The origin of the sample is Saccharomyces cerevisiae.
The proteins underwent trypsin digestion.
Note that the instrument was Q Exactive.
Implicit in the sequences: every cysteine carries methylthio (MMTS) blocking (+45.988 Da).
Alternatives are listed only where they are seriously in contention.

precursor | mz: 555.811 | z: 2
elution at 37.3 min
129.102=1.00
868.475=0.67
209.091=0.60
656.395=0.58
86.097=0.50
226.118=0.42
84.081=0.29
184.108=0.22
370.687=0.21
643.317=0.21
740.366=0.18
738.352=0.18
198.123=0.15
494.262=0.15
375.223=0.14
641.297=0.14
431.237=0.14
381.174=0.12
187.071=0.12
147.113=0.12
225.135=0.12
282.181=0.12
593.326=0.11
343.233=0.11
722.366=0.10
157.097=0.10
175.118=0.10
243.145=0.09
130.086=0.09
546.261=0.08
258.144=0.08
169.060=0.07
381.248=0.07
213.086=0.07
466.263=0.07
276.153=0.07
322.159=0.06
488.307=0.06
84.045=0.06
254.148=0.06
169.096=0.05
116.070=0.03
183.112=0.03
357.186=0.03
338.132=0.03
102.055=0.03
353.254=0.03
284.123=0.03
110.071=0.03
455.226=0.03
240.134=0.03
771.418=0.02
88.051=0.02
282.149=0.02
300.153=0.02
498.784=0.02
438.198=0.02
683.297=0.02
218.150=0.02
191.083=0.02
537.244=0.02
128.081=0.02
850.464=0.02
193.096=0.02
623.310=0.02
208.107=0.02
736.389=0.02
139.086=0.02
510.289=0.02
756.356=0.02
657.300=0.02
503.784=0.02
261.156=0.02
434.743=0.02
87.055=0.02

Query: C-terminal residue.
Residue: lysine (K).

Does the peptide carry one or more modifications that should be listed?
Negative.

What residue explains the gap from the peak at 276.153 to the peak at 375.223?
The gap amounts to 99.070; the matching residue is valine (V) at residue mass 99.068.

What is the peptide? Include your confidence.
NKPDPAIVEK
Certainty: 99%

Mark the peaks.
[(84.045, "imm(E-H2O)"), (84.081, "imm(K-NH3)"), (86.097, "imm(L/I)"), (87.055, "a1"), (102.055, "imm(E)"), (129.102, "y1-H2O"), (130.086, "y1-NH3"), (147.113, "y1"), (225.135, "b2-H2O"), (226.118, "b2-NH3"), (243.145, "b2"), (258.144, "y2-H2O"), (276.153, "y2"), (282.181, "internal-PAI"), (284.123, "internal-DPA"), (375.223, "y3"), (381.174, "internal-PDPA"), (381.248, "internal-PAIV"), (434.743, "y8 2+"), (438.198, "b4-NH3"), (455.226, "b4"), (488.307, "y4"), (494.262, "internal-PDPAI"), (498.784, "y9 2+"), (510.289, "internal-PAIVE"), (593.326, "internal-PDPAIV"), (623.310, "b6"), (656.395, "y6"), (736.389, "b7"), (771.418, "y7"), (850.464, "y8-H2O"), (868.475, "y8")]

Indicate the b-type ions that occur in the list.
b2, b4, b6 and b7.

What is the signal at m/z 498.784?
The peak at m/z 498.784 comes from y9 2+, that is, the last 9 residues (KPDPAIVEK), charge 2+.

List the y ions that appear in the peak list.
y1, y2, y3, y4, y6, y7, y8 and y9.

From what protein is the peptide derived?
Ribonucleoside-diphosphate reductase small chain 1 (RNR2, P09938), residues 289 to 298.